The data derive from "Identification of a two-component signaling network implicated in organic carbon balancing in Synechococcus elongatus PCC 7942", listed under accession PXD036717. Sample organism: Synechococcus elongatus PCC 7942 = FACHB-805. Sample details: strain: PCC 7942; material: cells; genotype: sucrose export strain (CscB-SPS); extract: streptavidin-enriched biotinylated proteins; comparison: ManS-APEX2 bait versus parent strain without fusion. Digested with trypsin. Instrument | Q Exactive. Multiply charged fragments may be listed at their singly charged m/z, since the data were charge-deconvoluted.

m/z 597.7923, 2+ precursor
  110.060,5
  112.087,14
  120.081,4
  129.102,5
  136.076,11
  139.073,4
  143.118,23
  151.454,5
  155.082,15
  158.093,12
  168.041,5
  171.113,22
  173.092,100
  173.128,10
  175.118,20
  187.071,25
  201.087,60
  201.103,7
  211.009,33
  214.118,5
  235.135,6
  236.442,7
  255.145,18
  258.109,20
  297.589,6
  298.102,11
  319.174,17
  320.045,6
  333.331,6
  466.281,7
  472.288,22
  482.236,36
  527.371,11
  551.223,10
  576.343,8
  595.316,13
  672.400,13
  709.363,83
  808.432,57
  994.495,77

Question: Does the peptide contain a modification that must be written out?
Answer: No modifications to list.

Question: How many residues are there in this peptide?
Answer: 11 residues long.

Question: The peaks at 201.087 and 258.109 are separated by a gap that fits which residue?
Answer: The residue mass of glycine (G) is 57.021, which matches the gap of 57.022.

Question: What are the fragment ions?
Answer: 175.118 is y1 | 319.174 is y3 | 482.236 is y4 | 595.316 is y5 | 709.363 is y6 | 808.432 is y7 | 994.495 is y9 | 201.087 is b2 | 258.109 is b3 | 158.093 is y1-NH3 | 173.092 is a2 | 187.071 is EG internal | 214.118 is VN internal | 112.087 is Imm-R-NH3 | 136.076 is Imm-Y

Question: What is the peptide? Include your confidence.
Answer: AEGEVNLYSGR
Confidence: very high
Close rivals: n/a

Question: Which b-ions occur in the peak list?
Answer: b2 and b3.